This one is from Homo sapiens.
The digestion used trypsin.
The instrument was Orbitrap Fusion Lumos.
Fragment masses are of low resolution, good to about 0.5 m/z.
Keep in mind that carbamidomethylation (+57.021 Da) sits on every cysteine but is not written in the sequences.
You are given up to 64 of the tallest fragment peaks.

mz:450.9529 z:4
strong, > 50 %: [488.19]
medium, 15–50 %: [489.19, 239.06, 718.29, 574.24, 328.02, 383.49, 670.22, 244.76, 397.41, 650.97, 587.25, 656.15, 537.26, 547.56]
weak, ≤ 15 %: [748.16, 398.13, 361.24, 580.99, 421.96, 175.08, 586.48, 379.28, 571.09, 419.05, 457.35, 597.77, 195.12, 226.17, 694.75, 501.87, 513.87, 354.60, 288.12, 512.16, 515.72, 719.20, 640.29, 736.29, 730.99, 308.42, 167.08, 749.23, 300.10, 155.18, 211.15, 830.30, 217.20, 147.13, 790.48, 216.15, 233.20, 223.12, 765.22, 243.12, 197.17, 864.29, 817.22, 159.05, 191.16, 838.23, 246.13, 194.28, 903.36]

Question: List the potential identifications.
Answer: THTGEKPFSCPHCSR (prob. 98%)

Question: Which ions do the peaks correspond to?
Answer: 488.19 -> y12 3+, 239.06 -> b2, 574.24 -> y9 2+, 656.15 -> y5, 421.96 -> y3, 175.08 -> y1, 211.15 -> a2, 903.36 -> y7

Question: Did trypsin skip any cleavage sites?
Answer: Count: 0.

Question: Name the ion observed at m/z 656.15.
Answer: For m/z 656.15, the assignment is y5: the last 5 residues (PHCSR), charge 1+.

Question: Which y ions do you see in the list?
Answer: y1, y3, y5, y7, y9 and y12.